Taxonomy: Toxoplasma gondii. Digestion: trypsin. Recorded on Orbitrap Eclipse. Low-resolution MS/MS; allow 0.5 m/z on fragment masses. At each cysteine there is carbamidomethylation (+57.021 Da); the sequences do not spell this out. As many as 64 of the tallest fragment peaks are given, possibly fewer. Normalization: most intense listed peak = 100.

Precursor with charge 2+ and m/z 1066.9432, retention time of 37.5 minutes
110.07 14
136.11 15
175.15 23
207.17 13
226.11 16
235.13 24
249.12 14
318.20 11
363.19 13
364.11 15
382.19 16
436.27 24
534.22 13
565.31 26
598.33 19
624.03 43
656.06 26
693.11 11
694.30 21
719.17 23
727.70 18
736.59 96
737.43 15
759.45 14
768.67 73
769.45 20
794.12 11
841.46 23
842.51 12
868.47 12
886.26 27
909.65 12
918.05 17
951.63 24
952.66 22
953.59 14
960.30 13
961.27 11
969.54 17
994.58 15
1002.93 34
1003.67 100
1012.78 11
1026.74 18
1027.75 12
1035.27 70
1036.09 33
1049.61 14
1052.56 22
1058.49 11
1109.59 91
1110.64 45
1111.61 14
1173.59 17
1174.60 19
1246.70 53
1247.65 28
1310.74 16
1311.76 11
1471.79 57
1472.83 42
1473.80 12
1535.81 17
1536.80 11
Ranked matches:
1. YAM[Oxidation]TDPQHGM[Oxidation]QFEEFNR [99%]
Modifications: oxidation on M3 and oxidation on M10
Elemental formula: C91H129N25O31S2
Theoretical neutral mass: 2131.8728 Da
Precursor mass error: -0.4 ppm
From protein: COPI associated protein, putative (TGME49_260500, A0A125YRL0)
Taxon: Toxoplasma gondii
Order taken from the database: Y1-A2, T4-D5, P6-Q7, G9-M10, F15-N16
Assigned peaks: immonium H (110.07); y1 (175.15); a2 (207.17); b2 (235.13); b3-H2O (364.11); b3 (382.19); y3 (436.27); y4 (565.31); b5 (598.33); y10++ (656.06); y5 (694.30); y12++ (768.67); y6 (841.46); y6 isotope (842.51); b8 (960.30); y7 (969.54); y9 (1173.59); y12 (1535.81); y12 isotope (1536.80)